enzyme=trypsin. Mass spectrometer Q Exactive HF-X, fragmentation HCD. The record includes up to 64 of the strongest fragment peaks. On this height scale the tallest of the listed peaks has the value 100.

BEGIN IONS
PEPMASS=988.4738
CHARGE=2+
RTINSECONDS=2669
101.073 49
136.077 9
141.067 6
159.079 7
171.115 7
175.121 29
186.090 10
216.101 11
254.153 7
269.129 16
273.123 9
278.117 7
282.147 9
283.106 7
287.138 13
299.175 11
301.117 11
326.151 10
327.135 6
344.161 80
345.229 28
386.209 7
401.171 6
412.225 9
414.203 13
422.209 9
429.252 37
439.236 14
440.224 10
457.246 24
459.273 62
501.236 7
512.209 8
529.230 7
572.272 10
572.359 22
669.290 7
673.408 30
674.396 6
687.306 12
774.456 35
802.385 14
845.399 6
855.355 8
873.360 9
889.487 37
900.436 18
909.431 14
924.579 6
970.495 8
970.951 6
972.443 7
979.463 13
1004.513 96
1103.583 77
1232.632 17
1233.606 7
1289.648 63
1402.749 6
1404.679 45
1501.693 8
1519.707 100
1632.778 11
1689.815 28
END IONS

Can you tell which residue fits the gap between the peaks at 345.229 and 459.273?
Spacing 114.044 -> asparagine (N), residue mass 114.043.

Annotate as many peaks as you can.
y(14) 1519.707
y(9) 1004.513
b(4) 344.161
y(10) 1103.583
y(12) 1289.648
y(4) 459.273
immonium Q 101.073
y(13) 1404.679
a(5) 429.252
y(8) 889.487
y(7) 774.456
y(6) 673.408
y(1) 175.121
y(3) 345.229
y(16) 1689.815
b(5) 457.246
y(5) 572.359
y(17)-H2O^2 900.436
y(11) 1232.632
b(3)-H2O 269.129
b(5)-H2O 439.236
b(3) 287.138
precursor-H2O^2 979.463
int QGID 414.203
b(7) 687.306
int SQ 216.101
y(15) 1632.778
int QGI 299.175
b(4)-H2O 326.151
b(5)-NH3 440.224
int QG 186.090
b(6) 572.272
int SQG 273.123
y(14)-H2O 1501.693
b(9)-H2O 855.355
int GI 171.115
b(2) 159.079
b(7)-H2O 669.290
int SQGI 386.209
b(10) 972.443
b(2)-H2O 141.067
b(4)-NH3 327.135
int GIDD 401.171

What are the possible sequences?
ASQGIDDGEVDDTTINGLR (confidence 99%)